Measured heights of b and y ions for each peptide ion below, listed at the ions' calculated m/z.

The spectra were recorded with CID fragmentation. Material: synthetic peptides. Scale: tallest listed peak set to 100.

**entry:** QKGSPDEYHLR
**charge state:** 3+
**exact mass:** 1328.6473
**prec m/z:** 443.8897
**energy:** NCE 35
|Product m/z|Int.|annotation|
|---:|---:|---:|
|213.135|30|y3++|
|288.203|30|y2|
|294.666|100|y4++|
|359.188|70|y5++|
|425.262|50|y3|
|465.227|90|y7++|
|508.743|10|y8++|
|537.254|90|y9++|
|588.325|30|y4|
|717.368|20|y5|
END

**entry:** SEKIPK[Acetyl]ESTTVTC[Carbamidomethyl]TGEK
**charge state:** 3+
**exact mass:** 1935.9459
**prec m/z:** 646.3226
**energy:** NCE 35
|Product m/z|Int.|annotation|
|---:|---:|---:|
|217.082|2|b2|
|276.155|1|y2|
|333.177|4|y3|
|345.177|3|b3|
|348.155|3|y6++|
|363.213|3|b6++|
|397.689|5|y7++|
|427.735|14|b7++|
|434.225|7|y4|
|448.213|10|y8++|
|458.261|20|b4|
|471.251|9|b8++|
|498.737|8|y9++|
|521.774|10|b9++|
|542.253|7|y10++|
|555.314|3|b5|
|572.298|39|b10++|
|594.255|26|y5|
|606.774|2|y11++|
|621.832|56|b11++|
|672.356|31|b12++|
|695.303|100|y6|
|725.419|8|b6|
|740.353|27|y13++|
|752.372|9|b13++|
|794.371|45|y7|
|796.895|6|y14++|
|802.895|8|b14++|
|831.406|6|b15++|
|854.462|12|b7|
|860.943|13|y15++|
|895.419|38|y8|
|895.927|21|b16++|
|941.494|4|b8|
|996.467|6|y9|
|1042.542|6|b9|
|1083.499|5|y10|
|1143.589|2|b10|
|1212.541|2|y11|
|1242.658|2|b11|
END

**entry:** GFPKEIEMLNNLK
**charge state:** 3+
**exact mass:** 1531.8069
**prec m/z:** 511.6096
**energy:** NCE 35
|Product m/z|Int.|annotation|
|---:|---:|---:|
|205.097|8|b2|
|301.187|1|y5++|
|366.707|5|y6++|
|401.211|4|b7++|
|431.229|1|y7++|
|466.731|5|b8++|
|488.283|8|y4|
|523.273|3|b9++|
|601.367|6|y5|
|664.866|100|y11++|
|672.372|1|b6|
|693.858|2|b12++|
|732.407|7|y6|
|801.414|6|b7|
|932.455|2|b8|
END

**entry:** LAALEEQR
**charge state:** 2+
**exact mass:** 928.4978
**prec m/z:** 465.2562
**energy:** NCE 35
|Product m/z|Int.|annotation|
|---:|---:|---:|
|175.119|3|y1|
|185.128|38|b2|
|256.166|27|b3|
|303.178|10|y2|
|337.677|1|y5++|
|369.250|15|b4|
|373.196|21|y6++|
|408.714|4|y7++|
|432.220|22|y3|
|498.292|8|b5|
|561.263|69|y4|
|627.335|5|b6|
|674.347|39|y5|
|745.384|100|y6|
|755.393|3|b7|
|816.421|11|y7|
END

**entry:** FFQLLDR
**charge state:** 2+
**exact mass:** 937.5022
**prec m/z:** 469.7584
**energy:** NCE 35
|Product m/z|Int.|annotation|
|---:|---:|---:|
|175.119|4|y1|
|290.146|14|y2|
|295.144|38|b2|
|322.690|6|y5++|
|396.224|4|y6++|
|403.230|28|y3|
|423.203|26|b3|
|516.314|49|y4|
|536.287|13|b4|
|644.373|100|y5|
|649.371|7|b5|
|764.398|3|b6|
|791.441|5|y6|
END

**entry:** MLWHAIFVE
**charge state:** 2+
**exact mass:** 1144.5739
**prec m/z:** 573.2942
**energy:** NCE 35
|Product m/z|Int.|annotation|
|---:|---:|---:|
|245.132|4|b2|
|247.129|45|y2|
|394.197|45|y3|
|431.211|4|b3|
|450.233|25|b7++|
|451.232|4|y7++|
|499.768|62|b8++|
|507.281|11|y4|
|507.774|11|y8++|
|639.307|5|b5|
|715.377|4|y6|
|752.391|94|b6|
|899.460|81|b7|
|901.457|18|y7|
|998.528|100|b8|
|1014.541|4|y8|
END